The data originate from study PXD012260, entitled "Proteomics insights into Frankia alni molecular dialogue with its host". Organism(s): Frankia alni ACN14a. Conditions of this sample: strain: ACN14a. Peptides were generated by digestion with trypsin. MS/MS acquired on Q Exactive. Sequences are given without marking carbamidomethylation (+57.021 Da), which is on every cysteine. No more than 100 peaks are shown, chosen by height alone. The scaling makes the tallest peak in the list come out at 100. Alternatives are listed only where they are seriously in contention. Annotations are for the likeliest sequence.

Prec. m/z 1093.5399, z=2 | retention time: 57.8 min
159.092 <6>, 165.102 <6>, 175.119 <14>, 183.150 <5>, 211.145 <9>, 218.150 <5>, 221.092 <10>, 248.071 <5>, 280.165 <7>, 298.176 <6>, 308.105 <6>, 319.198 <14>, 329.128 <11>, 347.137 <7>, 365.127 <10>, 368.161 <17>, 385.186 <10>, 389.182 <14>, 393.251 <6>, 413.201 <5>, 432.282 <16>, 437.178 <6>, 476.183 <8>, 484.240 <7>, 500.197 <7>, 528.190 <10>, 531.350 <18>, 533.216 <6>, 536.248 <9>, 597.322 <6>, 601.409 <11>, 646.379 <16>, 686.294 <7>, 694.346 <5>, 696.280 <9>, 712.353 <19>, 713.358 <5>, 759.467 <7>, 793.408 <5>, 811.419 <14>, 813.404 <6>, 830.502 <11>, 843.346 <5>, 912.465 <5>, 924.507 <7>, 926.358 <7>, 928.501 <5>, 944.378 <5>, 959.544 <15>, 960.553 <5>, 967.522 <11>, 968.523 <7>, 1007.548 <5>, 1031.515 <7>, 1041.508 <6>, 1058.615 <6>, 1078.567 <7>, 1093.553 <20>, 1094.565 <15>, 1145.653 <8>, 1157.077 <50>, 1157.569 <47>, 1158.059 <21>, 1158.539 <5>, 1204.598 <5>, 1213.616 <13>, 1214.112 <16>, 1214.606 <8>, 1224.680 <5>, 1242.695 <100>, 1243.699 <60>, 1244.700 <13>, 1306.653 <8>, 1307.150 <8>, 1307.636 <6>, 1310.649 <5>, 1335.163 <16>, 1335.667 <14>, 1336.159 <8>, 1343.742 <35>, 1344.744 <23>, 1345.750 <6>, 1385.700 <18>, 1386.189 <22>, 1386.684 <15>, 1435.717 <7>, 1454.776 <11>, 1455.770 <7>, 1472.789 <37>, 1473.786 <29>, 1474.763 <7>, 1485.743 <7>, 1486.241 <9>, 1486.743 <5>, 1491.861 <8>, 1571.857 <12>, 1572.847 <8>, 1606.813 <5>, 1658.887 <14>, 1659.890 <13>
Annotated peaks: 218.15 (y2), 221.09 (b2), 248.07 (internal CS), 308.11 (internal FC), 319.20 (y3), 329.13 (internal CSV-H2O), 347.14 (internal CSV), 365.13 (internal GFC), 368.16 (b3), 413.20 (internal PSVE), 432.28 (y4), 476.18 (internal CSVE), 484.24 (internal PSVEA), 500.20 (a4), 528.19 (b4), 531.35 (y5), 597.32 (internal PSVEAL), 646.38 (y6), 696.28 (b6-H2O), 759.47 (y7), 830.50 (y8), 944.38 (b8), 959.54 (y9), 960.55 (y9 isotope), 1058.62 (y10), 1145.65 (y11), 1224.68 (y12-H2O), 1242.70 (y12), 1243.70 (y12 isotope), 1244.70 (y12 2nd isotope), 1343.74 (y13), 1344.74 (y13 isotope), 1345.75 (y13 2nd isotope), 1454.78 (y14-H2O), 1455.77 (y14-H2O isotope), 1472.79 (y14), 1473.79 (y14 isotope), 1571.86 (y15), 1572.85 (y15 isotope), 1658.89 (y16), 1659.89 (y16 isotope)
Top candidate: YGFCSVETPSVEALDVLTAK (prob. 99%)
Mods: only the fixed ones | Formula: C97H152N22O33S | Error: +1.8 ppm | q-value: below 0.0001 | Taxon: Frankia alni | Neutral mass: 2185.065 Da | Residues whose order the peaks leave open: Y1-G2, A19-K20